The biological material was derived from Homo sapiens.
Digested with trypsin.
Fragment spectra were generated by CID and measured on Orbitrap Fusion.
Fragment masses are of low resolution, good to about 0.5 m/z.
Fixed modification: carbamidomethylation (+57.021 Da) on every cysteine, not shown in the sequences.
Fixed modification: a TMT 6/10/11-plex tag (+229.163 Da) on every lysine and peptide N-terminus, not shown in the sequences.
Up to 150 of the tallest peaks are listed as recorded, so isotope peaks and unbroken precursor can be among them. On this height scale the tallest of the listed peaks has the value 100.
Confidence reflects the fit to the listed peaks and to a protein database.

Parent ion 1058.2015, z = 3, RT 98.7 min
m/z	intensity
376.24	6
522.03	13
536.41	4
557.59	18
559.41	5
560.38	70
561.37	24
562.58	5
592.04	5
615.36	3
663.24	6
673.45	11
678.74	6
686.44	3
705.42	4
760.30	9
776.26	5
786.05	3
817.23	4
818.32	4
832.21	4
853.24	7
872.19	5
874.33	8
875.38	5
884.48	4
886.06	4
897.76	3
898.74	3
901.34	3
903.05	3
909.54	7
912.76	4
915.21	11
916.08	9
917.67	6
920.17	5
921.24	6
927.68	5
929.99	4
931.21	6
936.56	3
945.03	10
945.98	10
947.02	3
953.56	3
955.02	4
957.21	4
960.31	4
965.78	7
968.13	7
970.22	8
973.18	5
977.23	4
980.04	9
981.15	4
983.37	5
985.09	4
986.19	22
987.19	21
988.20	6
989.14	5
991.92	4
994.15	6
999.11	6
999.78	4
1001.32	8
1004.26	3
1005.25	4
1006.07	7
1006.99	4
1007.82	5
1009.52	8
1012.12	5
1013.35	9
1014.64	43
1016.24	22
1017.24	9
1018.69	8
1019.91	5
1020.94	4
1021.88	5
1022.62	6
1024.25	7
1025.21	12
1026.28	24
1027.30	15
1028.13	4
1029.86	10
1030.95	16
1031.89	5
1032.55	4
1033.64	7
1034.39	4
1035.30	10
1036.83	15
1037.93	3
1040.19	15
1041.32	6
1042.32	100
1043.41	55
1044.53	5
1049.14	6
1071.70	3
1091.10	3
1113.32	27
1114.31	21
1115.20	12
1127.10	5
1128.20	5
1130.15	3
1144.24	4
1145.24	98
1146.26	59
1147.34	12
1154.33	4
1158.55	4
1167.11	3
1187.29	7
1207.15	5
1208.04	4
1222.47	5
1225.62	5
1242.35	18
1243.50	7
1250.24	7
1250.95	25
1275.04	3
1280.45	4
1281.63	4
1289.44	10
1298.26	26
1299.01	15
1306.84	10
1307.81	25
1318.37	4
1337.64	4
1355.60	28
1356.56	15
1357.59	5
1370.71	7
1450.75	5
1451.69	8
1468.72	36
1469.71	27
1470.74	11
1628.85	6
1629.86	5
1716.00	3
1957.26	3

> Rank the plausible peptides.
QGAESDQAEPIICSSGAEAPANSLPSK
Confidence: 0.99

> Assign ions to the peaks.
y3 560.38, y4 673.45, y5 760.30, y6 874.33, y8 1042.32, y9 1113.32, y18²⁺ 1014.64, b6 817.23, b8 1016.24, b9 1145.24, b12 1468.72, b18²⁺ 1030.95, b23²⁺ 1250.95, b24²⁺ 1306.84, b10 or y10 1242.35, b25²⁺ or b11 1355.60, y3 13C 561.37, y6 13C 875.38, b8 13C 1017.24, y8 13C 1043.41, b9 13C 1146.26, b12 13C 1469.71

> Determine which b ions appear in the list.
b6, b8, b9, b12, b18, b23 and b24.

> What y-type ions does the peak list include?
y3, y4, y5, y6, y8, y9 and y18.